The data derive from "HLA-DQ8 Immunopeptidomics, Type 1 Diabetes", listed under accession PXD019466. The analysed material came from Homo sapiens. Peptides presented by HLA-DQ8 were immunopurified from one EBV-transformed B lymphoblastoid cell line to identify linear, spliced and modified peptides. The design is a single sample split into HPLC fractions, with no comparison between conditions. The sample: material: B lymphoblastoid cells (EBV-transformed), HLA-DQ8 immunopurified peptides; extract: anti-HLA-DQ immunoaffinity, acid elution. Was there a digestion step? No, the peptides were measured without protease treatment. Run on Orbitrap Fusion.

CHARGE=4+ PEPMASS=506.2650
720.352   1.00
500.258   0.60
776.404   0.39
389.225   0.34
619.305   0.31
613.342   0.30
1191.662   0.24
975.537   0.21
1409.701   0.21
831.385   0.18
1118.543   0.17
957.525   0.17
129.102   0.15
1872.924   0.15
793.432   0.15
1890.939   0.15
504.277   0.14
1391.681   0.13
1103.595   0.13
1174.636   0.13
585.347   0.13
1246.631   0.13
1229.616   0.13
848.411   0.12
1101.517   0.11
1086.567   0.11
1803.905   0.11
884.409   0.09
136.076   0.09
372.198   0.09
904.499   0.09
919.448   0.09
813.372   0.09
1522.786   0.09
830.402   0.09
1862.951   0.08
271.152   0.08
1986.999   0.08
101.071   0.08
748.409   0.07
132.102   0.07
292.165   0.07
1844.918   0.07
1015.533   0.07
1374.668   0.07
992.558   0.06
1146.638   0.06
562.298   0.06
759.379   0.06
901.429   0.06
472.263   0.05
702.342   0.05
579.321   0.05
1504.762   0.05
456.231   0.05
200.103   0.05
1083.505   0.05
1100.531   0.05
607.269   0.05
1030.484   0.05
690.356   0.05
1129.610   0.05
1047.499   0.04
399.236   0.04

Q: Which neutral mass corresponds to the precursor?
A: Result 2021.031 Da; calc: (m/z − 1.00728) × 4.

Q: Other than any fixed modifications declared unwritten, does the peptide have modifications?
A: No reportable modification.

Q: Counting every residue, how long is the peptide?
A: Residues: 17.

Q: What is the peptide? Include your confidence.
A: RNTQIYKAQAQTDRESL, 99%

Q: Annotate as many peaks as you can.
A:
m/z 720.35: y6
m/z 500.26: b4
m/z 776.40: b6
m/z 619.31: y5
m/z 613.34: b5
m/z 975.54: b8
m/z 1409.70: y12
m/z 831.39: y7-NH3
m/z 1118.54: y10
m/z 957.53: b8-H2O
m/z 1872.92: b16-H2O
m/z 1890.94: b16
m/z 504.28: y4
m/z 1391.68: y12-H2O
m/z 1103.60: b9
m/z 1174.64: b10
m/z 585.35: a5
m/z 1246.63: y11
m/z 1229.62: y11-NH3
m/z 848.41: y7
m/z 1101.52: y10-NH3
m/z 1086.57: b9-NH3
m/z 1803.91: b15
m/z 136.08: immonium Y
m/z 372.20: b3
m/z 904.50: b7
m/z 919.45: y8
m/z 1522.79: y13
m/z 830.40: y7-H2O
m/z 1862.95: a16
m/z 271.15: b2
m/z 101.07: immonium Q
m/z 748.41: a6
m/z 132.10: y1
m/z 292.17: internal YK
m/z 1146.64: a10
m/z 759.38: b6-NH3
m/z 901.43: y8-H2O
m/z 472.26: a4
m/z 702.34: y6-H2O
m/z 1504.76: y13-H2O
m/z 200.10: internal AQ
m/z 1100.53: y10-H2O
m/z 1030.48: y9-NH3
m/z 1047.50: y9
m/z 399.24: internal KAQA

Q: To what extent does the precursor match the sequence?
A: Error +0.9 ppm vs. calculated m/z 506.2645.

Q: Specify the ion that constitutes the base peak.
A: The identity of the m/z 720.352 peak is y6: the last 6 residues (TDRESL), charge 1+.

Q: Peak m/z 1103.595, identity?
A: The ion b9 accounts for m/z 1103.595: the first 9 residues (RNTQIYKAQ), charge 1+.